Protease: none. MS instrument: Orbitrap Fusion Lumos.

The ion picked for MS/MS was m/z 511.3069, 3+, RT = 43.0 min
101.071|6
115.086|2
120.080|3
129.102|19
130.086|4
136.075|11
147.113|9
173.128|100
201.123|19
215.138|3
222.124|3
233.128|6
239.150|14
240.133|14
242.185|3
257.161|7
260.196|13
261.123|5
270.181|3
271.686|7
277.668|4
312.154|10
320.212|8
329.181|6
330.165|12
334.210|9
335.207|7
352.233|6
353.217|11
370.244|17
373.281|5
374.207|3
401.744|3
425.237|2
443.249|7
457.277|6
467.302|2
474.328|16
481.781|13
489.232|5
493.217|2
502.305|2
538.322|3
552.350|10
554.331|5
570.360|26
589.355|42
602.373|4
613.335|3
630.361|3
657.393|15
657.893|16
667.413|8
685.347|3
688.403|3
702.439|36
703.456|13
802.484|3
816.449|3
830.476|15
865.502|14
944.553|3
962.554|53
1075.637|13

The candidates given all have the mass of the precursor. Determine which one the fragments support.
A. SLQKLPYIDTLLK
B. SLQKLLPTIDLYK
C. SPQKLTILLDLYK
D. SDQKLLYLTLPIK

Choose A, SLQKLPYIDTLLK.

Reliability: firm, 99%
Explained peaks: 147.113 = y1 | 260.196 = y2 | 373.281 = y3 | 474.328 = y4 | 589.355 = y5 | 702.439 = y6 | 865.502 = y7 | 962.554 = y8 | 481.781 = y8++ | 1075.637 = y9 | 538.322 = y9++ | 602.373 = y10++ | 201.123 = b2 | 329.181 = b3 | 457.277 = b4 | 570.360 = b5 | 667.413 = b6 | 334.210 = b6++ | 830.476 = b7 | 129.102 = y1-H2O | 130.086 = y1-NH3 | 242.185 = y2-H2O | 657.393 = y11-H2O++ | 657.893 = y11-NH3++ | 312.154 = b3-NH3 | 552.350 = b5-H2O | 173.128 = a2 | 802.484 = a7 | 215.138 = int TL | 233.128 = int PY-CO | 257.161 = int QK | 261.123 = int PY | 330.165 = int IDT | 370.244 = int LQK | 374.207 = int LPY | 443.249 = int IDTL | 489.232 = int PYID | 502.305 = int KLPY | 101.071 = imm Q | 136.075 = imm Y